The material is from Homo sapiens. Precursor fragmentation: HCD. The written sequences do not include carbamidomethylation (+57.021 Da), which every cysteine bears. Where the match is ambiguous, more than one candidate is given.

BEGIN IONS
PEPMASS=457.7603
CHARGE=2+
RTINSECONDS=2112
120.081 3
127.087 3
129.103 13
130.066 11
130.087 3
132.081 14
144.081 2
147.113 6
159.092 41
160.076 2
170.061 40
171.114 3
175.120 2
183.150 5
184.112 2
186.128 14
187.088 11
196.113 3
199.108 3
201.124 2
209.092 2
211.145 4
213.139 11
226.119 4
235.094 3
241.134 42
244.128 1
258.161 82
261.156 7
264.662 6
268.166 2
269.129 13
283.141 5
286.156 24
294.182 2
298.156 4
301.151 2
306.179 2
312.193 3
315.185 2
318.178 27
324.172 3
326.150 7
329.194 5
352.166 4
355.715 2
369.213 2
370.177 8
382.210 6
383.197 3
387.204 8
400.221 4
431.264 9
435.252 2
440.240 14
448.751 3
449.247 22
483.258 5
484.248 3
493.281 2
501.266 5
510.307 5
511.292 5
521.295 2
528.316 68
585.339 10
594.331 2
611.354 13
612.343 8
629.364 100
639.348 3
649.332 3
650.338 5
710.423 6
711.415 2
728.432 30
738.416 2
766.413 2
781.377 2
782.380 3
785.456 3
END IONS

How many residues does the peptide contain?
Its length is 8 residues.

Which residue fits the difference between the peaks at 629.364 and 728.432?
The gap amounts to 99.068; the matching residue is valine (V) at residue mass 99.068.

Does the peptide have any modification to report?
No reportable modification.

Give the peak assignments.
129.103 y1-18
130.087 y1-17
147.113 y1
159.092 imm(W)
171.114 int. IG
183.150 int. PI-28
199.108 int. TP
201.124 int. VT
211.145 int. PI
244.128 y2-17
258.161 a2
261.156 y2
264.662 y5^2+
268.166 int. PIG
286.156 b2
294.182 int. TPI-18
301.151 y3-17
306.179 y6-18^2+
312.193 int. TPI
315.185 y6^2+
318.178 y3
355.715 y7-18^2+
369.213 int. TPIG
382.210 int. PIGN
387.204 b3
431.264 y4
448.751 p-18^2+
449.247 p-17^2+
511.292 y5-17
528.316 y5
611.354 y6-18
612.343 y6-17
629.364 y6
710.423 y7-18
728.432 y7

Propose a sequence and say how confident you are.
WVTPIGNK
Chance of being right: 99%

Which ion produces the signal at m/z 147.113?
The signal at m/z 147.113 corresponds to y1, namely the last residue (K), charge 1+.

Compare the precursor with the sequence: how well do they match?
Theory gives m/z 457.7584; the error is then +4.3 ppm.

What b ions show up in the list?
b2 and b3.